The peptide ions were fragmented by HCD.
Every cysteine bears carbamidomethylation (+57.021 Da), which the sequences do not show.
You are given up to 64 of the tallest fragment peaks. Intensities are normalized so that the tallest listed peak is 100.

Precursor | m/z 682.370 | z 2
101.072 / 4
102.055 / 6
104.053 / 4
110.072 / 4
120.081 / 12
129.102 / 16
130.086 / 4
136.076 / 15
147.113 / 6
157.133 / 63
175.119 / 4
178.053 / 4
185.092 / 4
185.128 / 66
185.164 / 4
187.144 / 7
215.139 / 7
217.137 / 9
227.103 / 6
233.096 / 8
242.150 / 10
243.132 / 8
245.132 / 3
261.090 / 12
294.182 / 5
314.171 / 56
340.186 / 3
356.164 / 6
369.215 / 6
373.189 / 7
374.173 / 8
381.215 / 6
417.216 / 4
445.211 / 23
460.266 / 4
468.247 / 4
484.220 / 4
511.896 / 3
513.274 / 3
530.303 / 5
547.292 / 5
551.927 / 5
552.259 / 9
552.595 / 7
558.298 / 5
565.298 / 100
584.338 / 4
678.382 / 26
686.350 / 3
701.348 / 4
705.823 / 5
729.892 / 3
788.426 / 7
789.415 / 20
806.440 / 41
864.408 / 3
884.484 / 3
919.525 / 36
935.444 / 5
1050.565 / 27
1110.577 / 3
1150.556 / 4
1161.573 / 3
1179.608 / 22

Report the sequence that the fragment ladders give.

Precursor m/z 682.370, charge 2+, neutral mass 1362.725 Da.

y series, reading in from the C-terminus, initial value water plus a proton (19.018):
y1 147.113: +128.095 = K
y2 294.182: +147.069 = F
y3 381.215: +87.033 = S
y4 468.247: +87.032 = S
y5 565.298: +97.051 = P
y6 678.382: +113.084 = L/I
y7 806.440: +128.058 = Q
y8 919.525: +113.085 = L/I
y9 1050.565: +131.040 = M
y10 1179.608: +129.043 = E
Beyond the last y ion, up to the whole peptide (MH+): 184.12 = possibly A + L/I

b series | from N-terminus | start H+ (1.007):
b2 185.128: +184.121 = possibly A + L/I
b3 314.171: +129.043 = E
b4 445.211: +131.040 = M
b5 558.298: +113.087 = L/I
b6 686.350: +128.052 = Q

Putting the steps together: [184.121 Da]EMLQLPSSFK. This is not a full sequence. I and L are not distinguished.

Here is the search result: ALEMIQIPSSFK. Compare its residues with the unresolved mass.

184.121 = AL (calculated 184.121)
Whole peptide: calculated 1362.722 Da, measured 1362.725.

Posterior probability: 99%
Fragment matches: {"immonium Q": 101.07, "immonium E": 102.06, "immonium M": 104.05, "immonium F": 120.08, "y1-H2O": 129.10, "y1-NH3": 130.09, "y1": 147.11, "a2": 157.13, "internal PS": 185.09, "b2": 185.13, "internal LE-CO": 215.14, "internal MI-CO": 217.14, "internal EM-CO": 233.10, "internal IQ": 242.15, "internal LE": 243.13, "internal MI": 245.13, "internal EM": 261.09, "y2": 294.18, "b3": 314.17, "internal LEM-H2O": 356.16, "internal MIQ": 373.19, "internal LEM": 374.17, "y3": 381.22, "a4": 417.22, "b4": 445.21, "y8++": 460.27, "y4": 468.25, "a5": 530.30, "y5-H2O": 547.29, "b5": 558.30, "y5": 565.30, "y6": 678.38, "b6": 686.35, "y7-H2O": 788.43, "y7-NH3": 789.42, "y7": 806.44, "y8": 919.53, "y9": 1050.57, "y10": 1179.61}